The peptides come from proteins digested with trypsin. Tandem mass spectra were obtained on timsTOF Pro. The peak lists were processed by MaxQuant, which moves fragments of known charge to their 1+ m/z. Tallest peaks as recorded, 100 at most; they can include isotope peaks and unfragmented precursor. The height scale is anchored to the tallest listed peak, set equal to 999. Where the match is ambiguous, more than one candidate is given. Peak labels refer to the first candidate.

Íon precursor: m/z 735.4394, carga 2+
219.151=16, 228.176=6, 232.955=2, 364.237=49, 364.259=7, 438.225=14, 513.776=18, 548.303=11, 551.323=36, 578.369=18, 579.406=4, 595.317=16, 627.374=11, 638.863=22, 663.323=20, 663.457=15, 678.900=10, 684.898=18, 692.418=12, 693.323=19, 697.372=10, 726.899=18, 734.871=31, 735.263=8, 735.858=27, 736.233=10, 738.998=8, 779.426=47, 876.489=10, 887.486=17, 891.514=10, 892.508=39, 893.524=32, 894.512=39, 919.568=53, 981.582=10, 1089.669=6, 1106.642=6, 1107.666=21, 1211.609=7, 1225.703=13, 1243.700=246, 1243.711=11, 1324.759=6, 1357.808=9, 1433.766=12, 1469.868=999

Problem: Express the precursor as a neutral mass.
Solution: Subtract 1.00728 from the m/z and multiply the result by 2: 1468.864 Da.

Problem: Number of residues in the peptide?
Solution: 12 amino acid residues.

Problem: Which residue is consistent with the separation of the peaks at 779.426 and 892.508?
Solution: Gap 113.082: leucine or isoleucine (L/I), residue mass 113.084.

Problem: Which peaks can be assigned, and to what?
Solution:
364.24: b3
551.32: y5
578.37: b4
678.90: y11++
779.43: y7
892.51: y8
919.57: b7
1089.67: b9
1106.64: y9
1225.70: y10-H2O
1243.70: y10
1469.87: precursor

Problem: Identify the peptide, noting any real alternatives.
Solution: LIHK(hib)IIDLGYAK (0.90)